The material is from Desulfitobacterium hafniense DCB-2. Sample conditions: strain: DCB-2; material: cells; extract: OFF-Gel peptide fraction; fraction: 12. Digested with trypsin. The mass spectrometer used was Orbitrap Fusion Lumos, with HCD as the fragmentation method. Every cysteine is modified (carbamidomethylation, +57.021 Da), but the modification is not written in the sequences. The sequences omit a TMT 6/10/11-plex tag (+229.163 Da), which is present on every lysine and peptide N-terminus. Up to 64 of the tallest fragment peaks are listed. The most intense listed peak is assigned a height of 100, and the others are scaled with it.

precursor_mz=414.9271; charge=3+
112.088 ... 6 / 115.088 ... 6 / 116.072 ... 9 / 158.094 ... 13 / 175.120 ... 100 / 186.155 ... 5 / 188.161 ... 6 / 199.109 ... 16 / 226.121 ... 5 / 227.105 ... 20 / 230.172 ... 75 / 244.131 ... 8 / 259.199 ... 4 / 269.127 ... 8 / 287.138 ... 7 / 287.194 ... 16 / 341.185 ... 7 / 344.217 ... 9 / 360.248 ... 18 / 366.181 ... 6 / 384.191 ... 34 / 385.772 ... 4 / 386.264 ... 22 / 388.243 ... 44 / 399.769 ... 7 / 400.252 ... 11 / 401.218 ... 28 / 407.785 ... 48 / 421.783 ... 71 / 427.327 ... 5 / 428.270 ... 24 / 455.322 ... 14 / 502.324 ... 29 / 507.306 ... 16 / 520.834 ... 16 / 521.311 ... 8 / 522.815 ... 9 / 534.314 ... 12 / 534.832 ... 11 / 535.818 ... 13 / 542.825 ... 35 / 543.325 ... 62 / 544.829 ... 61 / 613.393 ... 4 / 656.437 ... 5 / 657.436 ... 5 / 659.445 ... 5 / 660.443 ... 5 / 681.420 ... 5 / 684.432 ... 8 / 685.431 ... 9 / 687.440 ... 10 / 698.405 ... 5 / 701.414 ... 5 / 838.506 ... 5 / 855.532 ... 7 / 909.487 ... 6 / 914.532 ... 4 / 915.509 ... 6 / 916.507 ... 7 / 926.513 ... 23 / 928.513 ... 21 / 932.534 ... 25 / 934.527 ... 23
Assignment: GTPKPER
Posterior probability: 85%
Other candidates: nothing close
Backbone bonds with an ion: 4 of 6 | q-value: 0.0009 | From protein: NADH-quinone oxidoreductase subunit D (nuoD, Q24UB8) | Measured neutral mass: 1241.759 Da | Residues whose order the peaks leave open: P3-K4, P5-E6
Peak annotations: 112.088 [R-NH3 immonium]; 158.094 [y1-NH3]; 175.120 [y1]; 230.172 [cleaved tag]; 259.199 [a1]; 287.138 [y2-NH3]; 287.194 [b1]; 360.248 [a2]; 384.191 [y3-NH3]; 388.243 [b2]; 401.218 [y3]; 421.783 [b4^2]; 428.270 [y5^2]; 534.832 [b6^2]; 681.420 [PKPE internal]; 838.506 [y5-NH3]; 855.532 [y5]